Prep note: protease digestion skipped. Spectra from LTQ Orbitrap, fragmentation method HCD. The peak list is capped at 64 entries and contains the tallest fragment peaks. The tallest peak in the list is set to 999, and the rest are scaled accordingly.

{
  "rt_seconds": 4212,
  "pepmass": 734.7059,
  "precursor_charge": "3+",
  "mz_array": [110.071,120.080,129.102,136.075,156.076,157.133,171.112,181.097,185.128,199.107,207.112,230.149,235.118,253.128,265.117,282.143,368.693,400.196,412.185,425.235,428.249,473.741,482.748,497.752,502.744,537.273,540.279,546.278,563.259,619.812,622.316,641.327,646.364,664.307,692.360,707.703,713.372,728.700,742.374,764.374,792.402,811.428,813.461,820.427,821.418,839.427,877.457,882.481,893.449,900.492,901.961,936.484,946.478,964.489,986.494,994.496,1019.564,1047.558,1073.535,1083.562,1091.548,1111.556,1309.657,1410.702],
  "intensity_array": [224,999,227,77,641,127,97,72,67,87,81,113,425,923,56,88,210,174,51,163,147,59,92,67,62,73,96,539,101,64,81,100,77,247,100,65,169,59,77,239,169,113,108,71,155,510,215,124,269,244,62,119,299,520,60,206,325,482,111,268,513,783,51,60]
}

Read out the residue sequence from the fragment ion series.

The precursor ion (m/z 734.7059, charge 3+) has a neutral mass of 2201.096 Da.

y ions read from the C-terminal end; the starting point is water plus a proton (19.018):
y1 156.076: +137.058 = H
y2 253.128: +97.052 = P
y3 400.196: +147.068 = F
y4 563.259: +163.063 = Y
y5 664.307: +101.048 = T
y6 792.402: +128.095 = K
y7 893.449: +101.047 = T
y8 994.496: +101.047 = T
y9 1091.548: +97.052 = P
From the final y ion to the whole peptide (MH+): 1110.56 = a gap (residues unknown)

b ions in order from the N-terminus, measured from a proton (1.007):
b2 185.128: +184.121 = a gap, perhaps A + L/I
b? 764.374: +579.246 = a gap (residues unknown)
b? 877.457: +113.083 = L/I
b? 964.489: +87.032 = S
b? 1111.556: +147.067 = F
b? 1309.657: +198.101 = a gap, perhaps P + T
b? 1410.702: +101.045 = T

That gives [gap 184.121][gap 579.246]LSFPTTKTYFPH; these steps do not settle the rest. Each L may be isoleucine.

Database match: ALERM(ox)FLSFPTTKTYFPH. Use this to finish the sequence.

184.121: AL, 184.121 by calculation
579.246: ERM(ox)F, 579.248 by calculation
Calculated mass 2201.098 Da; observed 2201.096 Da.

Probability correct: 99%
Peak annotations: 110.071 [H immonium], 120.080 [F immonium], 136.075 [Y immonium], 156.076 [y1], 157.133 [a2], 171.112 [internal PT-CO], 181.097 [internal PT-H2O], 185.128 [b2], 199.107 [internal PT], 230.149 [internal TK], 235.118 [y2-H2O], 253.128 [y2], 265.117 [internal TY], 400.196 [y3], 412.185 [internal TYF], 428.249 [internal PTTK], 473.741 [b8-H2O²⁺], 482.748 [b8²⁺], 497.752 [y8²⁺], 537.273 [y9-H2O²⁺], 540.279 [internal KTYF], 546.278 [y9²⁺], 563.259 [y4], 619.812 [y10²⁺], 664.307 [y5], 692.360 [internal PTTKTY], 713.372 [precursor-CH4SO³⁺], 728.700 [precursor-H2O³⁺], 764.374 [b6], 792.402 [y6], 811.428 [b14-H2O²⁺], 813.461 [b7-CH4SO], 820.427 [b14²⁺], 877.457 [b7], 893.449 [y7], 900.492 [b8-CH4SO], 901.961 [b15²⁺], 946.478 [b8-H2O], 964.489 [b8], 994.496 [y8], 1047.558 [b9-CH4SO], 1073.535 [y9-H2O], 1083.562 [a9], 1091.548 [y9], 1111.556 [b9], 1309.657 [b11], 1410.702 [b12]